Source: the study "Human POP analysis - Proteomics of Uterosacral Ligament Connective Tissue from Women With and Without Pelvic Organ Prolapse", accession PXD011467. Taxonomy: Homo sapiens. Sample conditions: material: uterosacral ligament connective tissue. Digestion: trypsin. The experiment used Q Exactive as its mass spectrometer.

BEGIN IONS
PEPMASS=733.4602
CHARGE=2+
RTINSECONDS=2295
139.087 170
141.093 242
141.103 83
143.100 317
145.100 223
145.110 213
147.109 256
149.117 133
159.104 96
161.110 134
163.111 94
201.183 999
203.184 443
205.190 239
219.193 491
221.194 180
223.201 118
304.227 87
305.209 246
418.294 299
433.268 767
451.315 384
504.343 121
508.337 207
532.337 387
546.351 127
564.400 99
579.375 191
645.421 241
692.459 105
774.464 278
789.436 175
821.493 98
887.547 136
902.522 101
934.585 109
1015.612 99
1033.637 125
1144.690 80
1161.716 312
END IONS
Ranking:
#1 [+304.2054]-QVIELAGK[+304.2054] (very high)
Modified residues: an iTRAQ 8-plex tag on the N-terminus and an iTRAQ 8-plex tag on K8
Elemental formula: C52[13C]14H116N16[15N]2O18
Calculated mass: 1464.9125 Da
Matched intensity: 38%
From protein: Periostin (POSTN, Q15063)
Observed mass: 1464.906 Da
Order not shown by the fragments: none
Marked peaks:
451.315 y1
508.337 y2
579.375 y3
692.459 y4
821.493 y5
934.585 y6
1033.637 y7
433.268 b1
532.337 b2
645.421 b3
774.464 b4
887.547 b5
1015.612 b7
504.343 a2
305.209 whole tag